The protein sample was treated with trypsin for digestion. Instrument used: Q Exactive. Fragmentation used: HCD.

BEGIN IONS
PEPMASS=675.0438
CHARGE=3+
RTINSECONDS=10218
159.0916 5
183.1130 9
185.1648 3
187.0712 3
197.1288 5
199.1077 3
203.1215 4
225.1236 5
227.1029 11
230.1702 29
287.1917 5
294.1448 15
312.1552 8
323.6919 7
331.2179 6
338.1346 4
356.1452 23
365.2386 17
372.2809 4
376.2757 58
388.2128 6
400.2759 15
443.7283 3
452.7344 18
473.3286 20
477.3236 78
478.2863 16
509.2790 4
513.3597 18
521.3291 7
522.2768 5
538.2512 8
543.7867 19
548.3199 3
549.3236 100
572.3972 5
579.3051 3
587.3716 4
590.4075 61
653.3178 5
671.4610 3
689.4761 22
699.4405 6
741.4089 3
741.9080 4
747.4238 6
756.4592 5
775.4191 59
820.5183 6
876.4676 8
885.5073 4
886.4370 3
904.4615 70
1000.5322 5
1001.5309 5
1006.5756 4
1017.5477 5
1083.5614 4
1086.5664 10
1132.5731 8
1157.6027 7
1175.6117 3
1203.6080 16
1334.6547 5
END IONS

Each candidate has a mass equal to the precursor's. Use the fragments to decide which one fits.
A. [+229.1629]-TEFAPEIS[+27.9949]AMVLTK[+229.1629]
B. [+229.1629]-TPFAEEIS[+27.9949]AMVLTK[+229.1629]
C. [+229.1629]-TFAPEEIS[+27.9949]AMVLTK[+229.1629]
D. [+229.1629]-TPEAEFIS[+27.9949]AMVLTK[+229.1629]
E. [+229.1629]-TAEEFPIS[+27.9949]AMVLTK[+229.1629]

The answer is C. Tally of matched b and y ions: 13 for A, 13 for B, 15 for C, 12 for D and 12 for E.

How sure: probable
Explained peaks: 376.2757 is y1, 477.3236 is y2, 590.4075 is y3, 689.4761 is y4, 820.5183 is y5, 1006.5756 is y7, 331.2179 is b1, 478.2863 is b2, 549.3236 is b3, 775.4191 is b5, 904.4615 is b6, 1017.5477 is b7, 1132.5731 is b8, 1203.6080 is b9, 1334.6547 is b10, 572.3972 is y3-H2O, 287.1917 is y3-NH3++, 671.4610 is y4-H2O, 521.3291 is a3, 747.4238 is a5, 876.4676 is a6, 1175.6117 is a9, 187.0712 is int(S[+27.9949]A), 199.1077 is int(PE-CO), 227.1029 is int(PE), 338.1346 is int(PEE-H2O), 356.1452 is int(PEE), 230.1702 is intact tag